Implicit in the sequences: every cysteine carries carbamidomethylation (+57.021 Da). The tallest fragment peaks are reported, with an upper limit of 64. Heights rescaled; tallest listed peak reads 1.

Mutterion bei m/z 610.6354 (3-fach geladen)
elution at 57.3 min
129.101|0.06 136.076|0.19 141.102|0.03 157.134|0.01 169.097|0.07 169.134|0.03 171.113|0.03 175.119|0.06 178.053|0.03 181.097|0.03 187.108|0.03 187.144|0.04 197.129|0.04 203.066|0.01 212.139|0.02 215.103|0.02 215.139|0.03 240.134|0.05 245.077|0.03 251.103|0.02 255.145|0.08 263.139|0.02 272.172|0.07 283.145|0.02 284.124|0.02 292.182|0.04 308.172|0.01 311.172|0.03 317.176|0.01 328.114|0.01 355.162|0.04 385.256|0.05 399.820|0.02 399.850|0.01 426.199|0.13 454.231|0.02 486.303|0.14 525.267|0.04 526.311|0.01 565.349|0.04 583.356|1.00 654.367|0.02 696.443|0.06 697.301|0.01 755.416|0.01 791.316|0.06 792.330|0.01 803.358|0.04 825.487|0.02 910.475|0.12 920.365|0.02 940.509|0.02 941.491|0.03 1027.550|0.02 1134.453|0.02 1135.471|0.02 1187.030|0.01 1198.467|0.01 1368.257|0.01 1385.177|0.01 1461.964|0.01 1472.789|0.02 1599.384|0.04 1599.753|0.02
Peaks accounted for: 175.12 is y1, 272.17 is y2, 385.26 is y3, 486.30 is y4, 583.36 is y5, 292.18 is y5^2, 696.44 is y6, 825.49 is y7, 940.51 is y8, 1027.55 is y9, 215.10 is b2, 454.23 is b5, 525.27 is b6, 803.36 is b8, 1134.45 is b11, 255.15 is y2-NH3, 565.35 is y5-H2O, 187.11 is a2, 141.10 is PA-CO internal, 169.10 is PA internal, 187.14 is TL-CO internal, 197.13 is TL-H2O internal, 203.07 is SD internal, 215.14 is TL internal, 240.13 is PAA internal, 245.08 is DE internal, 251.10 is YS internal, 284.12 is DPA internal, 311.17 is PAAA internal, 355.16 is DPAA internal, 426.20 is PAAAD internal, 136.08 is immonium Y
Likeliest peptide: VDPAAADYSDEIPTLPR
Estimated confidence: very high, 99%
PTMs: none
Bonds covered: 12 of 16
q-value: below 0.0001
Organism: Schistosoma mansoni
Precursor neutral mass: 1828.884 Da
Order not fixed by the main ion series: V1-D2, P3-A5, D7-Y8

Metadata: Source species: Schistosoma mansoni. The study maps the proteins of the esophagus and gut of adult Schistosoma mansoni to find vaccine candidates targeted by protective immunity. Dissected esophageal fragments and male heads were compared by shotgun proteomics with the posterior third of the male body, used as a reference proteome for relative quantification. Sample details: material: esophageal fragment; time: adult, 45 days after mouse infection. enzyme=trypsin.